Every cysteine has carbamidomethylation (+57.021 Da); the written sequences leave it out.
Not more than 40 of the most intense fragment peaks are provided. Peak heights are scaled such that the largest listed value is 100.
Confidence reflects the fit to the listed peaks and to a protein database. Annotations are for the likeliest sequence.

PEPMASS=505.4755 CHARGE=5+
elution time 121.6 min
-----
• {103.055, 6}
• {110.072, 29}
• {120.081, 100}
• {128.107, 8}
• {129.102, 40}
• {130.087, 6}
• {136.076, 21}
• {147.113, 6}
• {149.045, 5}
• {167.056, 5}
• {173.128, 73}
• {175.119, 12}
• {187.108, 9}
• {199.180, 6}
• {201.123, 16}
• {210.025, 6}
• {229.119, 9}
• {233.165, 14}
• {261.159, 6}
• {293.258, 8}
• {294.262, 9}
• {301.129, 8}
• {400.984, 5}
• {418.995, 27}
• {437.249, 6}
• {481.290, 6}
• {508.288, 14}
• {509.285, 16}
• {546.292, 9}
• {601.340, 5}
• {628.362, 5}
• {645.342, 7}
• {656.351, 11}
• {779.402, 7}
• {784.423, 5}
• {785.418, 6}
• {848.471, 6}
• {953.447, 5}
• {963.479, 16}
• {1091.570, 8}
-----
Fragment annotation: {"y1 +R": 175.119, "y3 +VY": 437.249, "y4 +A": 508.288, "y5 +H": 645.342, "y8 +GNF": 963.479, "y9 +K": 1091.570, "y9 2+": 546.292, "y13 2+": 784.423, "y14 2+ +K": 848.471, "b2 +SI": 201.123, "a2": 173.128, "int ID": 229.119, "int YH": 301.129, "imm H": 110.072, "imm F": 120.081, "imm Y": 136.076}
Assignment: SIIDVYHKYSLIKGNFHAVYR
Reliability: high, 90%
Other candidates: none
Molecular formula: C119H179N31O30
Monoisotopic mass: 2522.3434 Da
Precursor error: -0.9 ppm
Bond coverage: 9 of 20
Organism: Homo sapiens
Neutral mass: 2522.341 Da
Residues the ladder does not order: S1-I2, I3-H7, Y9-I12, G14-F16, V19-Y20

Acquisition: The sample was taken from Homo sapiens. Recorded for this sample: material: peripheral blood mononuclear cells; treatment: inflammatory stimulation; extract: cytoplasmic protein fraction; method: Q Exactive, shotgun LC-MS/MS. Fragment ions were generated by HCD.